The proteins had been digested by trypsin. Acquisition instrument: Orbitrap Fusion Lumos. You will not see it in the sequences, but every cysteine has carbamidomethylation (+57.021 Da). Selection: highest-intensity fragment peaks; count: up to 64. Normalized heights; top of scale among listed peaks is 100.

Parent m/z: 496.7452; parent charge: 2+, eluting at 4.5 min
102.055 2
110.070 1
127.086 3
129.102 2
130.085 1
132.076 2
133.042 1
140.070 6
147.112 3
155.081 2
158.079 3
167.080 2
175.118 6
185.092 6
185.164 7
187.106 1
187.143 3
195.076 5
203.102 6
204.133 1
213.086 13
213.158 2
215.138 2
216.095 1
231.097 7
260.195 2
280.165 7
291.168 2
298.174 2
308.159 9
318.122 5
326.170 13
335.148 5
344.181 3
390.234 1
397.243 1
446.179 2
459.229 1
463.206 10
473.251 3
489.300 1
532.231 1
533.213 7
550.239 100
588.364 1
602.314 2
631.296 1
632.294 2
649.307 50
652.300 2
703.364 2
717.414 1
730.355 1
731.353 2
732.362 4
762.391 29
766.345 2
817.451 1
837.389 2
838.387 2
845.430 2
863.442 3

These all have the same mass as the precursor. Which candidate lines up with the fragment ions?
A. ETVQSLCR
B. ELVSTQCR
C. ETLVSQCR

Candidate C.

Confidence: almost certain, 99%
Fragment ions:
102.055  a1
133.042  immonium C(cam)
175.118  y1
185.164  LV-28 internal
187.106  VS internal
187.143  TL-28 internal
203.102  a2
213.086  b2-18
213.158  LV internal
215.138  TL internal
216.095  SQ internal
231.097  b2
318.122  y2-17
326.170  b3-18
335.148  y2
344.181  b3
446.179  y3-17
463.206  y3
532.231  y4-18
533.213  y4-17
550.239  y4
631.296  y5-18
649.307  y5
762.391  y6
845.430  y7-18
863.442  y7